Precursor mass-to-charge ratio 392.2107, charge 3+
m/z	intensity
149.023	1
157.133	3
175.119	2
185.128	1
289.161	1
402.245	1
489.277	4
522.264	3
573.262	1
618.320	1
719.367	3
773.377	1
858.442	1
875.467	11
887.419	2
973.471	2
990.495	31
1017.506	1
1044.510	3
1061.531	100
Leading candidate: LADRTESLNR (confidence 0.99)
Theoretical neutral mass: 1173.6102 Da
Precursor mass error: +0.1 ppm
Share of listed intensity explained: 97%
Measured neutral mass: 1173.610 Da
Interpreted peaks: a2+ (157.13); y1+ (175.12); b2+ (185.13); y2+ (289.16); y3+ (402.25); y4+ (489.28); y9-H2O++ (522.26); y5+ (618.32); y6+ (719.37); b7+ (773.38); y7-NH3+ (858.44); y7+ (875.47); y8-NH3+ (973.47); y8+ (990.50); y9-NH3+ (1044.51); y9+ (1061.53)

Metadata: The biological source of the sample is Mus musculus. Recorded for this sample: material: CD4+ effector T cells; extract: Strep-Tactin affinity purification of PD-1 complexes. Proteolysis: trypsin. Mass spectrometer used: Orbitrap Fusion Lumos. Peaks come from MaxQuant's processed lists, in which most multiply charged fragments are given as 1+.